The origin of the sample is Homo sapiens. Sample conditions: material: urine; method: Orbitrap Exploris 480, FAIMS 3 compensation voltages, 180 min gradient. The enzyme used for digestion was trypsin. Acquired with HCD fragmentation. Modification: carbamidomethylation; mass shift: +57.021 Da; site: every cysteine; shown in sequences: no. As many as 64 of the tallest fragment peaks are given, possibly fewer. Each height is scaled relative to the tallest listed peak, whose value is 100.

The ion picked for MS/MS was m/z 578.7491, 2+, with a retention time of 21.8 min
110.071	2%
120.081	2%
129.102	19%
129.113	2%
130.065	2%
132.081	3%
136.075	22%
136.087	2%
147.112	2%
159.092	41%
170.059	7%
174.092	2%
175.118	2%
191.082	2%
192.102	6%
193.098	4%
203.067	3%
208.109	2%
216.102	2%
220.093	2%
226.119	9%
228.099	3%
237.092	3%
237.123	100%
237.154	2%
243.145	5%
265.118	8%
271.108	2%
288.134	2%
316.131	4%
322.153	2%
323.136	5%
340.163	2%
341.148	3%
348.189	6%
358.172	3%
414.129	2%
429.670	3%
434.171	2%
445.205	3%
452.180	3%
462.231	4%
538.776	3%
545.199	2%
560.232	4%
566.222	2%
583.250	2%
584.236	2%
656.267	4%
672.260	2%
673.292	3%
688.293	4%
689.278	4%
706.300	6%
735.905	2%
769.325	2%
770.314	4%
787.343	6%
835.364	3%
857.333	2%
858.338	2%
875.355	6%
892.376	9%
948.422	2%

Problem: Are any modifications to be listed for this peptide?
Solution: Negative.

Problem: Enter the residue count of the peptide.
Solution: The peptide has 9 residues.

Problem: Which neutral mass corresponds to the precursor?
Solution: From (m/z − 1.00728) × 2 we get 1155.484 Da.

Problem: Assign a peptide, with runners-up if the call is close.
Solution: TYWEDNKNS (high)

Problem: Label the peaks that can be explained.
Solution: 136.075 (imm. Y), 159.092 (imm. W), 203.067 (y2-NH3+), 220.093 (y2+), 237.123 (a2+), 243.145 (int(NK)), 265.118 (b2+), 288.134 (int(WE-CO)), 316.131 (int(WE)), 348.189 (y3+), 358.172 (int(DNK)), 445.205 (y4-NH3+), 462.231 (y4+), 545.199 (int(WEDN)), 560.232 (y5-NH3+), 688.293 (y6-H2O+), 689.278 (y6-NH3+), 706.300 (y6+), 875.355 (y7-NH3+), 892.376 (y7+)

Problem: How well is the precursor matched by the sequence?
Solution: Against the calculated m/z of 578.7489, the error is +0.3 ppm.

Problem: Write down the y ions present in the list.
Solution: y2, y3, y4, y6 and y7.

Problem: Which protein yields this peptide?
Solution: Carboxypeptidase E (CPE, P16870), residues 356 to 364.